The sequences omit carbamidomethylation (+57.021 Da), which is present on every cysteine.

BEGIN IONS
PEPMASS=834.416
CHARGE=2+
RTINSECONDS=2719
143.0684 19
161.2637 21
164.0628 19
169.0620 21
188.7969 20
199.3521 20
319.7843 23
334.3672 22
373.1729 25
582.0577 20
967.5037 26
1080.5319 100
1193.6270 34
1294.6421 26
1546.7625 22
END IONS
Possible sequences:
* ANSTTINGYNSGLDIK | 60%
Neutral mass: 1666.817 Da
Fragment ions: 169.0620 (b2-NH3), 373.1729 (internal SGLD), 1080.5319 (y10), 1193.6270 (y11), 1294.6421 (y12)

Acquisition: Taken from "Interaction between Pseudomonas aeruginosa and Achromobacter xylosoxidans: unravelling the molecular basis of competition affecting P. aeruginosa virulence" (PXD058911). Species in the dataset: Pseudomonas aeruginosa and Achromobacter xylosoxidans. The protein sample was treated with trypsin for digestion. Instrument = Q Exactive HF.